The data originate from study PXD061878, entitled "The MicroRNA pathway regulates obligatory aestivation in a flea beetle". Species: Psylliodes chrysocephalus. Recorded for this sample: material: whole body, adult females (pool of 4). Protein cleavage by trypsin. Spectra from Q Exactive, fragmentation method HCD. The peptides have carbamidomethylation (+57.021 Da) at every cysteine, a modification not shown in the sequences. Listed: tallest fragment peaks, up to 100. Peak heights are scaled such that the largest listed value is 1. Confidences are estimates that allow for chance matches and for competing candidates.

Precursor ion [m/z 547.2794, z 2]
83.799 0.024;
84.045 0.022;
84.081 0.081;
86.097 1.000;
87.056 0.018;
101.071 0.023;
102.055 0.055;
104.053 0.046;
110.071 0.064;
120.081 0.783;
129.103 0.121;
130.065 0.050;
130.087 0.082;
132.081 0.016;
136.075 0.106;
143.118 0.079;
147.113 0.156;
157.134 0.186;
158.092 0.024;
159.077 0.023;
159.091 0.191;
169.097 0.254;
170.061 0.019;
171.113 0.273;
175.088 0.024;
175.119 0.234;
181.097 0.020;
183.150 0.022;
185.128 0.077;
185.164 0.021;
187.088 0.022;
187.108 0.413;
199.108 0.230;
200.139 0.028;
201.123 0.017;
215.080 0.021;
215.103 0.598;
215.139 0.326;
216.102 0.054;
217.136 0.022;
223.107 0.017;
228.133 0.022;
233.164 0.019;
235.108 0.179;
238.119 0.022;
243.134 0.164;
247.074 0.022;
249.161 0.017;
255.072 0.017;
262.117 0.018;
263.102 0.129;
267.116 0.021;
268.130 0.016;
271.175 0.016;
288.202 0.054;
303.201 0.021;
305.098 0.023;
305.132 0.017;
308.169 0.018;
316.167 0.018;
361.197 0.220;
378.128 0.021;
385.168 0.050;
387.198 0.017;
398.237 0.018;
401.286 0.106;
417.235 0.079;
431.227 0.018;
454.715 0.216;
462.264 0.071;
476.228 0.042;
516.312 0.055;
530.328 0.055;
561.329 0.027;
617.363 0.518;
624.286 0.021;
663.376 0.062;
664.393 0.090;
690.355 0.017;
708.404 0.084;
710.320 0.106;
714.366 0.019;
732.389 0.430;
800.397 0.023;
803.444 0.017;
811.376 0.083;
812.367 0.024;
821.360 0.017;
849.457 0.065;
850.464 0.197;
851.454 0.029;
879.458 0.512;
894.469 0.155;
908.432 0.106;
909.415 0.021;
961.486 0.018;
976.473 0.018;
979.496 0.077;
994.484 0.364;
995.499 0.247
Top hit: VDFDSELLR
Confidence: high, 99%
Modifications: none
Molecular formula: C48H76N12O17
Calculated mass: 1092.5451 Da
Precursor mass error: -0.8 ppm
Bonds covered: 8 of 8
Order not shown by the fragments: none
Explained peaks:
86.097,imm. L/I
120.081,imm. F
215.103,b2
617.363,y5
879.458,y7
732.389,y6
187.108,a2
994.484,y8
215.139,EL-CO internal
175.119,y1
235.108,DF-CO internal
243.134,EL internal
263.102,DF internal
401.286,y3
530.328,y4
102.055,imm. E
288.202,y2
158.092,y1-NH3
84.045,imm. E-H2O
378.128,DFD internal
431.227,y7-H2O^2
976.473,y8-H2O
271.175,y2-NH3